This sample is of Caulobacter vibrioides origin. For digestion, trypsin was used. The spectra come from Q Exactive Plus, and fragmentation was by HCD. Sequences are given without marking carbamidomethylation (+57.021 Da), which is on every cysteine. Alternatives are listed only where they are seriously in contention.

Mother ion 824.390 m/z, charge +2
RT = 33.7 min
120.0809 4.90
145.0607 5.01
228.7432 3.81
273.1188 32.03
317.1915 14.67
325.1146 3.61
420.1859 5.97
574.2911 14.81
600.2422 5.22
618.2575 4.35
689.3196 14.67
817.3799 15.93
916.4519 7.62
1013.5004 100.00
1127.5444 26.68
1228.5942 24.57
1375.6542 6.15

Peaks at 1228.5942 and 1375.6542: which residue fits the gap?
They sit 147.0600 apart, and that matches phenylalanine (F) (residue mass 147.0684).

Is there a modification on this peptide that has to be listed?
No, nothing to report.

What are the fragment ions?
317.1915 = y3 +AAR; 574.2911 = y6 +AAD; 689.3196 = y7 +D; 817.3799 = y8 +Q; 916.4519 = y9 +V; 1013.5004 = y10 +P; 1127.5444 = y11 +N; 1228.5942 = y12 +T; 1375.6542 = y13 +F; 145.0607 = b2 +SG; 273.1188 = b3 +Q; 420.1859 = b4 +F; 618.2575 = b6-17; 120.0809 = imm(F)

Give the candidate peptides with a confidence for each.
SGQFTNPVQDAADAAR (0.99)

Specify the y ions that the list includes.
y3, y6, y7, y8, y9, y10, y11, y12 and y13.